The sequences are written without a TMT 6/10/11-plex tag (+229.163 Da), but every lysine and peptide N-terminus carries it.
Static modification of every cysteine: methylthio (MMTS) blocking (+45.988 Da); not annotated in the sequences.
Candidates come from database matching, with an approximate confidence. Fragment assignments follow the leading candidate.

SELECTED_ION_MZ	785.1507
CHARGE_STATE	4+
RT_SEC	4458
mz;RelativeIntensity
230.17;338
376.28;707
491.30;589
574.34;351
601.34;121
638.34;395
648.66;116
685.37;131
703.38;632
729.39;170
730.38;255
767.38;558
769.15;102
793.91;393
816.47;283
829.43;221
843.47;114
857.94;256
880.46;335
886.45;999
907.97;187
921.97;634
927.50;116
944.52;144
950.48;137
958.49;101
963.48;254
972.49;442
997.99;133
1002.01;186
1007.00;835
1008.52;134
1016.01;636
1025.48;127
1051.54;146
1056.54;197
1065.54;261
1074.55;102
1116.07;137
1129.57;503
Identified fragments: 376.28 -> y1, 491.30 -> y2, 638.34 -> y3, 767.38 -> y4, 880.46 -> y5, 1008.52 -> y6, 601.34 -> b3, 730.38 -> b4, 843.47 -> b5, 729.39 -> b10²⁺, 793.91 -> b11²⁺, 829.43 -> b12²⁺, 857.94 -> b13²⁺, 886.45 -> b14²⁺, 921.97 -> b15²⁺, 972.49 -> b16²⁺, 1016.01 -> b17²⁺, 1065.54 -> b18²⁺, 1129.57 -> b19²⁺, 574.34 -> y3-CH4SO, 703.38 -> y4-CH4SO, 816.47 -> y5-CH4SO, 944.52 -> y6-CH4SO, 963.48 -> b16-H2O²⁺, 1007.00 -> b17-H2O²⁺, 1056.54 -> b18-H2O²⁺, 230.17 -> intact tag
ID: ELEEISERLEEAGGATSVQIEM[Oxidation]N[Deamidated]K (99%)
Chemical formula: C126[13C]8H223N31[15N]2O50S; Precursor mass error: -3.6 ppm; Intensity explained: 86%; Bonds covered: 17 of 23; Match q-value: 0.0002; Observed mass: 3136.574 Da

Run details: Sample: Mus musculus. Peptides were produced with trypsin as the protease. The experiment used Orbitrap Fusion Lumos as its mass spectrometer.